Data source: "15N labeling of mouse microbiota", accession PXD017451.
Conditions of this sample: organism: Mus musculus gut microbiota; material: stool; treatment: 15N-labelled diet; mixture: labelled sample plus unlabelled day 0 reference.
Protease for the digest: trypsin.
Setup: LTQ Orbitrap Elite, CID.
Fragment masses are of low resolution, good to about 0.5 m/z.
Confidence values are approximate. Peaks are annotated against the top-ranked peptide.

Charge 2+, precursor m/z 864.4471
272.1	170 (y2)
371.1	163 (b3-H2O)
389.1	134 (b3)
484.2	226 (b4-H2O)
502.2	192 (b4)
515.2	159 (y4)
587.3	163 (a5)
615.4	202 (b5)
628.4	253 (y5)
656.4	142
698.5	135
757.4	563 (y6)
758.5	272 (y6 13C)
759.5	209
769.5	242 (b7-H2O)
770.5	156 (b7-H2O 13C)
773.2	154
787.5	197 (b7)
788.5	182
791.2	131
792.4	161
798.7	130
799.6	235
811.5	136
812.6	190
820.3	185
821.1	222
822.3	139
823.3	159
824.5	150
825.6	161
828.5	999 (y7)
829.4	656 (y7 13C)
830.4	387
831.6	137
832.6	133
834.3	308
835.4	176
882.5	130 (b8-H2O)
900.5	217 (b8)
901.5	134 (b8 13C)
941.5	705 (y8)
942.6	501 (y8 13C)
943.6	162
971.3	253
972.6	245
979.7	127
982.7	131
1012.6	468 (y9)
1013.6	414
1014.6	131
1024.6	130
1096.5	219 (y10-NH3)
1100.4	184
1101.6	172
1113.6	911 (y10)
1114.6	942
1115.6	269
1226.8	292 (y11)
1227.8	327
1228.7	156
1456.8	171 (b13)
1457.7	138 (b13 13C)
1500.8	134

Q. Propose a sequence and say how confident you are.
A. MPC(+57.02)LITALAELNEPR [almost certain]

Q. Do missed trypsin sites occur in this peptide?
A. The peptide contains none.